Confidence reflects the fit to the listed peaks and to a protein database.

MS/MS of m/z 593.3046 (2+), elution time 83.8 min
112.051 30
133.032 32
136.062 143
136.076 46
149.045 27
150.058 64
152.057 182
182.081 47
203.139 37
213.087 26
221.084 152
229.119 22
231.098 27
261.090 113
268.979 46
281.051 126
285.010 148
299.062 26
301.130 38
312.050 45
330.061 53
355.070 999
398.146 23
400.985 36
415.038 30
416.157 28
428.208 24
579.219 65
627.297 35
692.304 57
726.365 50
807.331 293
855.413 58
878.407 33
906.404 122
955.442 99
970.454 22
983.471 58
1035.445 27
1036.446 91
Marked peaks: 203.139 -> y_2 +AL, 627.297 -> b_6, 726.365 -> b_7 +V, 855.413 -> b_8 +E, 983.471 -> b_9 +Q
Leading candidate: VPLDSDVEQAL - 0.90
Calculated monoisotopic mass: 1184.5925 Da
Precursor error: +1.8 ppm
Matched intensity: 7%
Bond coverage: 4 of 10
Species: Homo sapiens
Precursor neutral mass: 1184.595 Da
Order taken from the database: V1-D6, A10-L11
Probable second peptide in the scan: HYDYIDVEM/2 at m/z 592.75, with 150.058 -> y_1, 301.130 -> b_2, 416.157 -> b_3, 579.219 -> b_4, 692.304 -> b_5, 807.331 -> b_6, 906.404 -> b_7, 1035.445 -> b_8

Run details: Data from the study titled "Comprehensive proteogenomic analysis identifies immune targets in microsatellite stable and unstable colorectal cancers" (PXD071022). The sample was obtained from Homo sapiens. Sample details: material: primary tumor tissue (rectum); clinical group: rectum adenocarcinoma; extract: HLA class I peptides (W6/32 immunoprecipitation). These are peptides measured without any protease digest. Instrument | Orbitrap Ascend.